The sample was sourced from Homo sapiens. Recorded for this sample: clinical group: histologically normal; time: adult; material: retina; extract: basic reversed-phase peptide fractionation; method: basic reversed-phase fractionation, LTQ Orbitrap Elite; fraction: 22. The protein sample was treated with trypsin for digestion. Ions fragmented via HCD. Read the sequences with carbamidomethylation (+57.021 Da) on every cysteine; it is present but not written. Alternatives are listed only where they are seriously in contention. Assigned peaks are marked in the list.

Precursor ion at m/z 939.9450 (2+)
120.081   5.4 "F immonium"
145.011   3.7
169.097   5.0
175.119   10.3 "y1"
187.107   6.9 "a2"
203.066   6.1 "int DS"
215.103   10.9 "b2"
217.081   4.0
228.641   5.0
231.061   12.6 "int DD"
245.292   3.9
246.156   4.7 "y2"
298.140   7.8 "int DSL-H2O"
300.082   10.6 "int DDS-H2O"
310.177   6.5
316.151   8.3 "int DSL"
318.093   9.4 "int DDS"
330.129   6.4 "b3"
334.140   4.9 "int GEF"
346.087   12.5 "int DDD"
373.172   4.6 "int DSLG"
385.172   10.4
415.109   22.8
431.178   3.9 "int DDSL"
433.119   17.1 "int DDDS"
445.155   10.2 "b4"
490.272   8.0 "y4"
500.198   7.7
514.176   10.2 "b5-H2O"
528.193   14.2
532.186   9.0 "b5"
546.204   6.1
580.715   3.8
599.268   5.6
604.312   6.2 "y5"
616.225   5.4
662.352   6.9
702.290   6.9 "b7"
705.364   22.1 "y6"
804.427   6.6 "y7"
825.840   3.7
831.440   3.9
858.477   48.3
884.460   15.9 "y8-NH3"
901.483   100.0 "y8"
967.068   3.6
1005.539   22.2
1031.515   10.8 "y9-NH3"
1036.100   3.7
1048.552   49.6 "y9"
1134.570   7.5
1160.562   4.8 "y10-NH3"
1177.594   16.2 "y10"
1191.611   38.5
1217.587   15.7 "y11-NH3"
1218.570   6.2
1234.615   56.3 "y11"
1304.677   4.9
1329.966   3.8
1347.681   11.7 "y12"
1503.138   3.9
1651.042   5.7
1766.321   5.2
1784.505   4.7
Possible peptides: {"VDDDSLGEFPVTNSR(cit)AR": "secure, 99%"}
Error: -0.0 ppm
Explained intensity: 64%
Bonds covered: 14 of 16
From protein: Zinc finger protein ubi-d4 (DPF2, Q92785)
Residues the ladder does not order: V1-D2, S14-R15